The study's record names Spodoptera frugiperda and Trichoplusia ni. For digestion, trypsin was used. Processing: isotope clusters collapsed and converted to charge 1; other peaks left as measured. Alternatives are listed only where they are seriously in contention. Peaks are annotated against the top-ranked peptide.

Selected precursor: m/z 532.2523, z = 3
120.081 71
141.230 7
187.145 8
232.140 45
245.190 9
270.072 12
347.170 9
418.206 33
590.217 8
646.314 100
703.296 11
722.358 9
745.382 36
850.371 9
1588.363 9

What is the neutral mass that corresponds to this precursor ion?
A neutral mass of 1593.735 Da follows from (m/z − 1.00728) × 3.

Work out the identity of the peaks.
232.140 is y2 +GR, 347.170 is y3 +D, 418.206 is y4 +A, 646.314 is y6 +DL, 745.382 is y7 +V, 590.217 is b5, 703.296 is b6 +L, 850.371 is b7 +F, 120.081 is imm. F

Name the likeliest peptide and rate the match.
MEVDDLFVDLADGR
Confidence: 99%

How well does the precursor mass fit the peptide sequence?
That is an error of +0.4 ppm, since the calculated m/z is 532.2521.